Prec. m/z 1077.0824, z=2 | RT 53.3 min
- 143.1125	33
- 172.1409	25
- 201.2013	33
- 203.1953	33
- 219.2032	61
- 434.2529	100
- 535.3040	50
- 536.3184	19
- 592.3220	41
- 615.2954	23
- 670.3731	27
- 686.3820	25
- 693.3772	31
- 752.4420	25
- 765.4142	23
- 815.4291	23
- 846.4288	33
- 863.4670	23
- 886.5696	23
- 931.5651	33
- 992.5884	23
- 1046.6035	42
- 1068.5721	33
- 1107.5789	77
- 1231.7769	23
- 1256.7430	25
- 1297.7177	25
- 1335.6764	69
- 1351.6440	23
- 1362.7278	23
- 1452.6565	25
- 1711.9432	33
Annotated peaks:
434.2529: b1
1107.5789: y10
1335.6764: y12
535.3040: b2
1046.6035: b7
592.3220: b3
1068.5721: prec-NH3^2+
931.5651: b6
693.3772: y6
Call: [+304.2054]-ETGLLLDDSLVSLFGNR
Match probability: 0.90
Calculated monoisotopic mass: 2152.1683 Da; Mass error: -8.4 ppm; Explained intensity: 43%; Cleavages seen: 7 of 16; Protein: Peroxiredoxin-5 (A0ABI7YRC6); Protein positions: 106-122; Taxon: Felis catus; Neutral mass: 2152.150 Da

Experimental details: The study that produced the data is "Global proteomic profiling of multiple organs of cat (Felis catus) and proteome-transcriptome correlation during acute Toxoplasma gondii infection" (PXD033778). The sample comes from Felis catus. The sample: time: 7 days post-infection. The protease used was trypsin. Analysis was carried out on TripleTOF 5600.